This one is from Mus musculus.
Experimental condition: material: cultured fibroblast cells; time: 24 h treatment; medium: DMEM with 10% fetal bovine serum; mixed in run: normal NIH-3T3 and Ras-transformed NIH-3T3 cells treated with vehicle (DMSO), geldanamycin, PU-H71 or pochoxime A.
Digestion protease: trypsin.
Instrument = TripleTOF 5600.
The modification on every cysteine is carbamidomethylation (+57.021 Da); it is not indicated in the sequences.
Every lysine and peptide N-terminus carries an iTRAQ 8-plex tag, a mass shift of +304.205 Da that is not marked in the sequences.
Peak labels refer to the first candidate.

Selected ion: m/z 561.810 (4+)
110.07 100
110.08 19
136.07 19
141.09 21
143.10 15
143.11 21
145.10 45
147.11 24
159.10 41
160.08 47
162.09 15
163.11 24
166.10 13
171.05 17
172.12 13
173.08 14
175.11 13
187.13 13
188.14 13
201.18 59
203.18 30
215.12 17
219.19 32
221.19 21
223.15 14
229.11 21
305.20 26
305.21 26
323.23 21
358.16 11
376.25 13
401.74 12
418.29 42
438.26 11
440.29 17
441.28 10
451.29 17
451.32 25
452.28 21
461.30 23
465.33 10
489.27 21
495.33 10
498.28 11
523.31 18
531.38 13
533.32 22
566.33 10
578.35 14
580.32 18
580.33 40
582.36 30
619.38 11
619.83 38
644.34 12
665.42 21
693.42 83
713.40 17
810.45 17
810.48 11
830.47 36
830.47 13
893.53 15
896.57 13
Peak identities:
451.32	y1 +K
582.36	y2 +M
713.40	y3 +M
810.45	y4 +P
452.28	b1 +F
523.31	b2 +A
580.33	b3 +G
693.42	b4 +L
830.47	b5 +H
489.27	b6(2+) +F
619.83	b8(2+) +FN
495.33	a2
665.42	a4
110.07	Imm-H
Ranking:
* FAGLHFFNPVPMMK - 0.99
Molecular formula: C93[13C]14H162N24[15N]2O22S2 | Intensity explained: 31% | Cleavages seen: 11 of 13 | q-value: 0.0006 | Organism: Mus musculus | Precursor neutral mass: 2243.211 Da